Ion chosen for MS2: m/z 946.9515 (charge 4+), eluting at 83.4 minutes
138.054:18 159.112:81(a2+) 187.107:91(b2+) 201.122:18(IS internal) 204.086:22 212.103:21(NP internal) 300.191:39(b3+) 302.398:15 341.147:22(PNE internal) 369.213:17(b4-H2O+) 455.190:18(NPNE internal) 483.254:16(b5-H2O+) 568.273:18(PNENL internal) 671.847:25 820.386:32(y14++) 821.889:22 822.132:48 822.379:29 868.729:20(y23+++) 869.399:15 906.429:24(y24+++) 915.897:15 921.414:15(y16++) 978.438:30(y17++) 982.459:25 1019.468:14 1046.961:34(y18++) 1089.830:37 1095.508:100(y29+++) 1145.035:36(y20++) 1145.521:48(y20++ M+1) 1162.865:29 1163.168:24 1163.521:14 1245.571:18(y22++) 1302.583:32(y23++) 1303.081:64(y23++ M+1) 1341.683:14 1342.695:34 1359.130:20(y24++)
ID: SVISNPNENLINSNPVHNSDSANTEQAYLSDRER
Confidence in the match: good
Modified residues: none; Elemental formula: C155H246N50O61; Calculated mass: 3783.7684 Da; Mass error: +2.2 ppm; Bond coverage: 11 of 33; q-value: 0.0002; Protein's organism: Mus musculus; Precursor neutral mass: 3783.777 Da; Residues whose order the peaks leave open: S1-V2, S4-N5, P6-L10, S13-N14, P15-V16, S19-D20, S21-R34

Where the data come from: Species in the dataset: Mus musculus and Rattus norvegicus. Sample conditions: material: brain membrane fraction; treatment: none (input membranes); method: Q Exactive HF-X, HCD top25. The peptides come from proteins digested with trypsin. Fragmentation was carried out by HCD.